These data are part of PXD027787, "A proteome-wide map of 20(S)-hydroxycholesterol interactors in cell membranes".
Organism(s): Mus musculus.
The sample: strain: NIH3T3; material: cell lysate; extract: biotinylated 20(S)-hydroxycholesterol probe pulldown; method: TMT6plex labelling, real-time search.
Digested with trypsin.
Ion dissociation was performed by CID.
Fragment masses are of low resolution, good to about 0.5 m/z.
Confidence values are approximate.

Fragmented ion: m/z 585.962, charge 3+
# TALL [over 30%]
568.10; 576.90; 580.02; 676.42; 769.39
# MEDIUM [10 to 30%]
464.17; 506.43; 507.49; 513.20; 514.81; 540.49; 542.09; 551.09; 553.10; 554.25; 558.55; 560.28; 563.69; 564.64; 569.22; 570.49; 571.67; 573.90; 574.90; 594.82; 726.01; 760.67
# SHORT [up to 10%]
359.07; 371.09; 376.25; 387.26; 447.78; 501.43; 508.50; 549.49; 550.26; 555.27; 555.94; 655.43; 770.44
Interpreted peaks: y7^2 = 514.81; y8^2 = 594.82; y9^2 = 676.42; y10^2 = 726.01; y11^2 = 769.39; b5 = 568.10; b4-H2O = 387.26; y6^2 or b8^2 = 464.17; precursor-H2O^3 = 580.02
Putative peptide: SMSVYC(+57.02)TPNK(+229.16)PSR (0.99)
Calculated mass: 1754.8647 Da; Share of listed intensity explained: 39%; Bond coverage: 5 of 12; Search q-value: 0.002; From protein: Sarcoplasmic/endoplasmic reticulum calcium ATPase 2 (Atp2a2, O55143)